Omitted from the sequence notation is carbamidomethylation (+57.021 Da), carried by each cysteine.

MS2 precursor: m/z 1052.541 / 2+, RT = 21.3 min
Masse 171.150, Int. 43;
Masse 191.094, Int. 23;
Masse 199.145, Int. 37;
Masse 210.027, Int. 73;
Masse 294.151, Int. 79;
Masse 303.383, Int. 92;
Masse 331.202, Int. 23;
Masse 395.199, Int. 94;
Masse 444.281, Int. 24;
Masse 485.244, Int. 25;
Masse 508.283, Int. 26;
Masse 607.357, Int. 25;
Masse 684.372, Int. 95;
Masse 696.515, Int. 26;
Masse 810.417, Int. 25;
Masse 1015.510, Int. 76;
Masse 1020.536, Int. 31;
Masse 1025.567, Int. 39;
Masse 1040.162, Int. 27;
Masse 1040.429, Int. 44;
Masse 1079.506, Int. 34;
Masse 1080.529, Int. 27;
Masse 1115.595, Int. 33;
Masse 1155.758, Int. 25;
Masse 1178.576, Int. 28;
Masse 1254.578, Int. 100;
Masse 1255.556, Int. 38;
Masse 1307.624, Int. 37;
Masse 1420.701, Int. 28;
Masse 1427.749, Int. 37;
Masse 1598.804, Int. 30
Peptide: VVGNDKALEVGNADDVLTM(ox)K
Certainty: 0.90
Also possible: n/a
Mods: oxidation on M19
Formula: C88H150N24O33S
Calculated mass: 2103.0518 Da
Share of listed intensity explained: 60%
Bond coverage: 10 of 19
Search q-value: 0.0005
Observed mass: 2103.067 Da
Marked peaks: [(171.150, "a2"), (199.145, "b2"), (294.151, "y2"), (331.202, "y3-CH4SO"), (395.199, "y3"), (444.281, "y4-CH4SO"), (485.244, "b5"), (508.283, "y4"), (607.357, "y5"), (684.372, "b7"), (810.417, "y15(2+)"), (1015.510, "y10-CH4SO"), (1020.536, "parent-CH4SO(2+)"), (1025.567, "b10"), (1079.506, "y10"), (1178.576, "y11"), (1307.624, "y12"), (1420.701, "y13"), (1427.749, "y14-CH4SO")]

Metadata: Proteolysis: trypsin. Which instrument and fragmentation? Q Exactive HF and HCD.